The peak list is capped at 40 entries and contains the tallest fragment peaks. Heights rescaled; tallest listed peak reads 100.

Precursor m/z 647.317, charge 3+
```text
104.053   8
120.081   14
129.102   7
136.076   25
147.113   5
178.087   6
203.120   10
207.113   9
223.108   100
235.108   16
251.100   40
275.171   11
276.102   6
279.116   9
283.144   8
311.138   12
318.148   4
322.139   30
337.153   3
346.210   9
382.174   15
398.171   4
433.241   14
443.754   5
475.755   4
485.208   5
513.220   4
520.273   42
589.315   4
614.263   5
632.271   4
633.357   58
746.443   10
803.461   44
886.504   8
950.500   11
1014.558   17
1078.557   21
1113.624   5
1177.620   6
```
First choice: SYAYFMVGAM[+15.9949]GLLSSAGAK [secure, 99%]
PTMs: oxidation on M10
Share of listed intensity explained: 97%
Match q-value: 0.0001
Residues the ladder does not order: S1-Y2, G8-A9, G17-A18
Peak annotations: 104.053 M immonium; 120.081 F immonium; 129.102 y1-H2O; 136.076 Y immonium; 147.113 y1; 207.113 int. YA-CO; 223.108 a2; 235.108 int. YA; 251.100 b2; 275.171 y3; 276.102 int. GAM[+15.9949]; 279.116 int. FM; 283.144 int. YF-CO; 311.138 int. YF; 318.148 int. M[+15.9949]GL; 322.139 b3; 346.210 y4; 382.174 int. AYF; 398.171 int. YAY; 433.241 y5; 443.754 y10-CH4SO^2; 475.755 y10^2; 485.208 b4; 513.220 int. AYFM; 520.273 y6; 589.315 y13^2; 614.263 b5-H2O; 632.271 b5; 633.357 y7; 746.443 y8; 803.461 y9; 886.504 y10-CH4SO; 950.500 y10; 1014.558 y12-CH4SO; 1078.557 y12; 1113.624 y13-CH4SO; 1177.620 y13

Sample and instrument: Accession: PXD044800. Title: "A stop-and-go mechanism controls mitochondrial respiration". The sample comes from Saccharomyces cerevisiae. Mitochondria solubilised in digitonin for blue-native PAGE slices, or in Laemmli buffer for SDS-PAGE sections; in-gel tryptic digestion; nano-LC C18 reversed phase; Orbitrap Exploris 480, positive mode, data-dependent HCD MS/MS, label-free. Experimental condition: material: mitochondria. The proteins underwent trypsin digestion. The peptides were measured on Orbitrap Exploris 480.